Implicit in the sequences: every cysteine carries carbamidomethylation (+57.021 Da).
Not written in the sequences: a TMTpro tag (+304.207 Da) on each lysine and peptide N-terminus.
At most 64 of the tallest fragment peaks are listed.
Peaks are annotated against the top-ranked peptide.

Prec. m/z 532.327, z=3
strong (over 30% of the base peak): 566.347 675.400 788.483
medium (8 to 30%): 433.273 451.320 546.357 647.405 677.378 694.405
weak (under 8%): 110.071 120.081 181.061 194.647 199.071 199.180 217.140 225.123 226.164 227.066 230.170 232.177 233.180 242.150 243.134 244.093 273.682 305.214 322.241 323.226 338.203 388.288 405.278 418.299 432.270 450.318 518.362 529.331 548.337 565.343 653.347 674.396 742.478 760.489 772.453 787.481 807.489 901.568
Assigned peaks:
225.12,int LE-H2O
226.16,y1^2+
242.15,int LQ
243.13,int LE
244.09,int QD
305.21,tag ion
405.28,a1
433.27,b1
451.32,y1
518.36,a2
529.33,b2-NH3
546.36,b2
548.34,y2-H2O
566.35,y2
647.41,a3
675.40,b3
677.38,y3-NH3
694.41,y3
760.49,a4
788.48,b4
807.49,y4
901.57,b5
Top hit: QLEILQDK
Match probability: 0.99
Other possibilities: none in contention
Formula: C59[13C]14H125N13[15N]4O21
Calculated mass: 1593.9587 Da
Share of listed intensity explained: 87%
Protein: Acid-sensing ion channel 1 (Asic1, P55926)
Neutral mass: 1593.959 Da
Order taken from the database: none

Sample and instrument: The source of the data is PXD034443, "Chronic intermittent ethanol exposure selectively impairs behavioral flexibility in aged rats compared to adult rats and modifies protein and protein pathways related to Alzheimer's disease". Sample: Rattus norvegicus. Experimental condition: material: hippocampus; time: aged (70 weeks old at start); tmt mix: ethanol gavage and water gavage rats; fraction: 3. The protein sample was treated with trypsin for digestion. Analysis was carried out on Q Exactive HF.